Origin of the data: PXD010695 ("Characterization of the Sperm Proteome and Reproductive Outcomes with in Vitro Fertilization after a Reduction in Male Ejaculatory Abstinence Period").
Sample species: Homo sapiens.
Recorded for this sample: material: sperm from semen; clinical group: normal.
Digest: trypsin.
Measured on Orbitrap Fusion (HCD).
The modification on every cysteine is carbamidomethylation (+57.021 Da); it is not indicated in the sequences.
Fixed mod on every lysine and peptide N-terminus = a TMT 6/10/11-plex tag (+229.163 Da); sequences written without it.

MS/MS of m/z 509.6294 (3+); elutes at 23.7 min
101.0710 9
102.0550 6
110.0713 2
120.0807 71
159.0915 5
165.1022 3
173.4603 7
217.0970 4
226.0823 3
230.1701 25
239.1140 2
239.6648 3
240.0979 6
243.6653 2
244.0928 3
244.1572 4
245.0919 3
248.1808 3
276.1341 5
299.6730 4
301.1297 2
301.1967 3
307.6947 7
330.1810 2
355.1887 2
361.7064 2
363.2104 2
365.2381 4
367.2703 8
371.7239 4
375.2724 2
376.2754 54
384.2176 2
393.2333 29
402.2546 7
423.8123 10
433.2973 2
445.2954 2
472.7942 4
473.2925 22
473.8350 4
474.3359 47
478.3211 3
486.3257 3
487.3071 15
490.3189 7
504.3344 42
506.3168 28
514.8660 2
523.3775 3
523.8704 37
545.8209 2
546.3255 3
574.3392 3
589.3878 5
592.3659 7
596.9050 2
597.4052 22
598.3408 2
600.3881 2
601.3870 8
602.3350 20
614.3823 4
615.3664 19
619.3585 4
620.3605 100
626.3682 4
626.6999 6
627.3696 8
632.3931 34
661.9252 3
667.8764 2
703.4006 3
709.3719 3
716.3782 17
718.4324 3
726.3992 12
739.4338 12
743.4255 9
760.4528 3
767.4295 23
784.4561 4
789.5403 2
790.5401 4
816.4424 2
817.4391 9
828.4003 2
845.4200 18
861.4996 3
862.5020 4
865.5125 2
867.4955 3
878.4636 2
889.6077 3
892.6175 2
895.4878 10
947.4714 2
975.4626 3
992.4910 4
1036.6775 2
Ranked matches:
* YLNFQQQK [confident]
Elemental formula: C65[13C]8H113N15[15N]2O18 | Intensity explained: 54% | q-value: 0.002 | Protein match: Dynein axonemal heavy chain 17 (DNAH17, Q9UFH2) | Protein positions: 687-694 | Observed mass: 1525.866 Da | Residues whose order the peaks leave open: none
Labelled peaks: 620.3605 [b3], 120.0807 [immonium F], 376.2754 [y1], 504.3344 [y2], 632.3931 [y3], 393.2333 [b1], 506.3168 [b2], 230.1701 [intact tag], 767.4295 [b4], 615.3664 [y3-NH3], 487.3071 [y2-NH3], 739.4338 [a4], 895.4878 [b5], 101.0710 [immonium Q], 743.4255 [y4-NH3], 592.3659 [a3], 276.1341 [FQ internal], 365.2381 [a1], 614.3823 [y3-H2O], 244.1572 [y2-NH3(2+)], 867.4955 [a5], 760.4528 [y4], 478.3211 [a2], 486.3257 [y2-H2O], 878.4636 [b5-NH3]
Apparently also in the isolation window: TAAENEFVTLKK/4 at m/z 510.31, with 402.2546 [b2], 473.2925 [b3], 602.3350 [b4], 716.3782 [b5], 845.4200 [b6], 992.4910 [b7]